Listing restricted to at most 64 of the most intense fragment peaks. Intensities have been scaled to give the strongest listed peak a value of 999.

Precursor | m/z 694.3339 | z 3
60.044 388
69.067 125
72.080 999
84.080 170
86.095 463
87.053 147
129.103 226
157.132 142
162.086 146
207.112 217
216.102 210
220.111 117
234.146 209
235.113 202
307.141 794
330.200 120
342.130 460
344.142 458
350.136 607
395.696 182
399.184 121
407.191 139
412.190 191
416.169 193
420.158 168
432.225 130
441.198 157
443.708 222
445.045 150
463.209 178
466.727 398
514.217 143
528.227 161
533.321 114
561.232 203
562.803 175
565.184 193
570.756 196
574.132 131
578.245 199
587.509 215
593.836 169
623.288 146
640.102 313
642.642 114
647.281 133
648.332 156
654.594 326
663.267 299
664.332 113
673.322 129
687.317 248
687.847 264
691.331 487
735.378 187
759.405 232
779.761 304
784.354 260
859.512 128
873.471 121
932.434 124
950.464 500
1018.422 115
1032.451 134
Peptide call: SFDLDLPEDVSQSDLIC(+57.02)K, very strong
Mods: carbamidomethylation on C17
Molecular formula: C89H141N21O34S
Calculated monoisotopic mass: 2079.9671 Da
Mass error: +6.2 ppm
Cleavages seen: 10 of 17
Source protein: Bifunctional protein FolD (L484_009083, W9R8B6)
Position in protein: 73-90
Precursor neutral mass: 2079.980 Da
Assignments:
  60.044 a1+
  72.080 imm(V)
  84.080 imm(K-NH3)
  86.095 imm(L/I)
  129.103 y1-H2O+
  207.112 a2+
  307.141 y2+
  342.130 int(PED)
  350.136 b3+
  432.225 y7++
  441.198 int(PEDV)
  466.727 y8-H2O++
  528.227 int(PEDVS)
  533.321 y4+
  578.245 b5+
  648.332 y5+
  673.322 b6-H2O+
  687.317 y12-NH3++
  691.331 b6+
  735.378 y6+
  932.434 y8-H2O+
  950.464 y8+
  1032.451 b9+

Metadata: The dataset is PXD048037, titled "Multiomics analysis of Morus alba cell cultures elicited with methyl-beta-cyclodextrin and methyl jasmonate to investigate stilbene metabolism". Taxonomy: Morus alba. Sample details: material: suspension culture cells; extract: total protein, phenol extraction, tryptic digest; treatment: control (unelicited); time: 72 h. Protease for the digest: trypsin. Fragmentation: CID; instrument: 6550 iFunnel Q-TOF LC/MS.